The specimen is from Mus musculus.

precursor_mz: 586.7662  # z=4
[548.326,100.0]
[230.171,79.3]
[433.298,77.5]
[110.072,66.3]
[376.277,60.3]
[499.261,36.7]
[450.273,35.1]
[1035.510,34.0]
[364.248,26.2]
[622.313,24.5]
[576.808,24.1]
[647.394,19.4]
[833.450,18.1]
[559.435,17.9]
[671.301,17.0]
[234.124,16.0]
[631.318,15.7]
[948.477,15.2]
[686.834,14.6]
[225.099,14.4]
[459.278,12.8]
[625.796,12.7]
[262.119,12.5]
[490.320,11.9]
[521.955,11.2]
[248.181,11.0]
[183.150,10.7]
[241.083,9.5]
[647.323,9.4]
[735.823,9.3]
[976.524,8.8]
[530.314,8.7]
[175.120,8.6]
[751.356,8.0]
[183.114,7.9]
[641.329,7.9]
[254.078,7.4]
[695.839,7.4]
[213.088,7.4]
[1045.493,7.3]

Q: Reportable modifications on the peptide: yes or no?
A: Yes, a TMT 6/10/11-plex tag on the N-terminus, a TMT 6/10/11-plex tag on K1, phosphorylation on T3, carbamidomethylation on C6, phosphorylation on S7 and a TMT 6/10/11-plex tag on K14.

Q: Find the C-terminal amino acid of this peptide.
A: K (lysine).

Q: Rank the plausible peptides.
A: (tmt)-K(tmt)GT(ph)GDC(cam)S(ph)DEEVDGK(tmt)
Posterior probability: 99%

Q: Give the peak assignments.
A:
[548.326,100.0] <y3>
[230.171,79.3] <whole tag>
[433.298,77.5] <y2>
[110.072,66.3] <unassigned>
[376.277,60.3] <y1>
[499.261,36.7] <b5++>
[450.273,35.1] <b5-H3PO4++>
[1035.510,34.0] <unassigned>
[364.248,26.2] <b3-H3PO4++>
[622.313,24.5] <unassigned>
[576.808,24.1] <unassigned>
[647.394,19.4] <y4>
[833.450,18.1] <unassigned>
[559.435,17.9] <a1>
[671.301,17.0] <b8-H3PO4++>
[234.124,16.0] <unassigned>
[631.318,15.7] <unassigned>
[948.477,15.2] <unassigned>
[686.834,14.6] <unassigned>
[225.099,14.4] <unassigned>
[459.278,12.8] <unassigned>
[625.796,12.7] <unassigned>
[262.119,12.5] <unassigned>
[490.320,11.9] <unassigned>
[521.955,11.2] <unassigned>
[248.181,11.0] <unassigned>
[183.150,10.7] <unassigned>
[241.083,9.5] <unassigned>
[647.323,9.4] <unassigned>
[735.823,9.3] <b9-H3PO4++>
[976.524,8.8] <unassigned>
[530.314,8.7] <y3-H2O>
[175.120,8.6] <unassigned>
[751.356,8.0] <unassigned>
[183.114,7.9] <unassigned>
[641.329,7.9] <unassigned>
[254.078,7.4] <unassigned>
[695.839,7.4] <unassigned>
[213.088,7.4] <unassigned>
[1045.493,7.3] <unassigned>

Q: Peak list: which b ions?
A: b5.